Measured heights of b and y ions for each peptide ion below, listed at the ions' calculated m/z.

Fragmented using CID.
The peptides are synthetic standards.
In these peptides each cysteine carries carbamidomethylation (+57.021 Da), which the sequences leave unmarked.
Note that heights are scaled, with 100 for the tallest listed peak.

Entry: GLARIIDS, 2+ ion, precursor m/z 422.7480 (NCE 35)
171.113 9 b2
221.077 54 y2
242.150 4 b3
312.713 6 b6 2+
334.161 5 y3
337.695 2 y6 2+
370.227 40 b7 2+
394.237 5 y7 2+
398.251 5 b4
447.245 2 y4
511.335 15 b5
603.346 5 y5
624.419 100 b6
674.383 29 y6
739.446 33 b7

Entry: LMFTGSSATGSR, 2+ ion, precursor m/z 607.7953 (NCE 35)
245.132 27 b2
262.151 2 y2
319.172 12 y3
392.200 13 b3
420.220 18 y4
485.733 81 y10 2+
491.257 15 y5
493.248 20 b4
550.269 10 b5
551.253 12 y11 2+
578.289 21 y6
637.301 7 b6
665.321 25 y7
722.343 72 y8
724.333 5 b7
795.371 7 b8
823.390 65 y9
896.418 5 b9
953.440 6 b10
970.459 100 y10
1040.472 4 b11
1101.499 2 y11